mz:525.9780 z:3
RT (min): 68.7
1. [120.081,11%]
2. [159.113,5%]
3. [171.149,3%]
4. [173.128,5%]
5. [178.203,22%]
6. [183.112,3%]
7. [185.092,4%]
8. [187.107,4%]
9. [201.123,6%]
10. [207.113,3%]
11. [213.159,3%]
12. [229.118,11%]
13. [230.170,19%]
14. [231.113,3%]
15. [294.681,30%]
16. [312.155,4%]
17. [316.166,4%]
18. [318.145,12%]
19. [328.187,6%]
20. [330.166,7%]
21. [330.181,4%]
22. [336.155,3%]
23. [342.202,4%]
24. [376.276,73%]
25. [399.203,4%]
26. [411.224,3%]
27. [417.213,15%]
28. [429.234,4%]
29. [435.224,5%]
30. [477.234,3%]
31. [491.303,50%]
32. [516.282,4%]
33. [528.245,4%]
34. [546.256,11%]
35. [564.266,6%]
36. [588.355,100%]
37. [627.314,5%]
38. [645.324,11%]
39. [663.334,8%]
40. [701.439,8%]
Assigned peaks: 120.081 F immonium, 159.113 a2, 173.128 int. TV-CO, 183.112 int. TV-H2O, 187.107 b2, 201.123 int. TV, 213.159 int. VL, 229.118 int. VE, 230.170 tag ion, 294.681 y3²⁺, 312.155 int. TVE-H2O, 316.166 b3-H2O, 318.145 int. SFT-H2O, 328.187 int. VEV, 330.166 int. TVE, 336.155 int. SFT, 342.202 int. EVL, 376.276 y1, 417.213 b4-H2O, 429.234 int. TVEV, 435.224 b4, 477.234 int. FTVE, 491.303 y2, 516.282 b5-H2O, 588.355 y3, 645.324 b6-H2O, 663.334 b6, 701.439 y4
Top hit: VSFTVEVLLPDK(+229.16)
Conf.: confident
Mods: a TMT 6/10/11-plex tag on K12; Monoisotopic mass: 1574.9123 Da; Mass error: -0.1 ppm; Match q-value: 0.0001; Protein: SEC14-like protein 2 (Sec14l2, Q99J08); Taxon: Mus musculus; Neutral mass: 1574.912 Da; Order taken from the database: V1-S2, F3-T4, V5-E6, V7-L8

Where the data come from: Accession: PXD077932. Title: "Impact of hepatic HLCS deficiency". The origin of the sample is Mus musculus. Recorded for this sample: run type: fraction series; material: liver; genotype: Hlcs floxed; time: 24 h fasted; tmt mix: eGFP-injected control and iCre-injected Hlcs liver knockout; fraction: 4. Proteolysis was carried out with trypsin. Which instrument and fragmentation? Orbitrap Fusion Lumos and HCD.